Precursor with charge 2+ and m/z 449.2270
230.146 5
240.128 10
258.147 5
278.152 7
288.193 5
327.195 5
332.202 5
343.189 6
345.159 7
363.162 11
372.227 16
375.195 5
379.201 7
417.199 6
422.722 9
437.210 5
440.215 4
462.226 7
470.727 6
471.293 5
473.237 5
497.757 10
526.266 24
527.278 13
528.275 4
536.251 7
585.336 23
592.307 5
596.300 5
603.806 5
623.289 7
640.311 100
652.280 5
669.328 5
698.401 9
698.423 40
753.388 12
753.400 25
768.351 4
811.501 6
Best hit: GSINFTMK
Confidence in the match: very strong
PTMs: none
Theoretical neutral mass: 896.4426 Da
Backbone bonds with an ion: 5 of 7
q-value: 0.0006
Species: Candidatus Lokiarchaeum
Precursor neutral mass: 896.439 Da
Ions assigned:
y5: 640.311
y6: 753.400
y4: 526.266
y2: 278.152
y5-NH3: 623.289
y3: 379.201
a3: 230.146
b3: 258.147
prec-H2O(2+): 440.215

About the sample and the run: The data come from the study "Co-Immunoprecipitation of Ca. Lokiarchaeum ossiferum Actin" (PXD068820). Taxonomy: Candidatus Lokiarchaeum ossiferum. Sample conditions: material: formaldehyde-crosslinked cell lysate; treatment: anti-Lokiactin antibody pull-down; extract: immunoprecipitation, on-bead digest. Digestion: trypsin. These spectra were measured on timsTOF HT.